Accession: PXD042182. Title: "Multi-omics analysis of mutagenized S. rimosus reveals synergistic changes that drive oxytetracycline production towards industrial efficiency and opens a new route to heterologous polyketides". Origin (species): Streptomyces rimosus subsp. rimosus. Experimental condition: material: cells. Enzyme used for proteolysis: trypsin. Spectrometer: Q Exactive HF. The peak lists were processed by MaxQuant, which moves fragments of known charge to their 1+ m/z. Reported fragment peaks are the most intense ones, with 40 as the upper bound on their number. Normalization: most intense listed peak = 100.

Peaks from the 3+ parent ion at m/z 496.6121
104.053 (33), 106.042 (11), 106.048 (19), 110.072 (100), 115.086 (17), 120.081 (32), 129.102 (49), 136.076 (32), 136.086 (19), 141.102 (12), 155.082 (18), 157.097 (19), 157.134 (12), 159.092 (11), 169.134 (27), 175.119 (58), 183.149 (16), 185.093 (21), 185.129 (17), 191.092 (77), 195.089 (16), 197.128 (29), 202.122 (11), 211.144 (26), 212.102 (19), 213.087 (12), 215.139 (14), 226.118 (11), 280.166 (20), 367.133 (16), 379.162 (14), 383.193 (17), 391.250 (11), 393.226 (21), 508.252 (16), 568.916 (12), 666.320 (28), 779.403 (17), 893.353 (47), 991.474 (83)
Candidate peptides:
  ALINPSILSADFAR - highly likely, 90%
Modifications: none
Formula: C67H110N18O20
Calculated monoisotopic mass: 1486.8144 Da
Bonds covered: 6 of 13
Organism: Streptomyces rimosus
Measured neutral mass: 1486.814 Da
Residues the ladder does not order: A1-L2, I3-I7, S9-A10, F12-A13
Peak labels: 120.081 [imm F]; 157.134 [a2]; 175.119 [y1]; 185.129 [b2]; 393.226 [y3]; 508.252 [y4]; 666.320 [y6]; 779.403 [y7]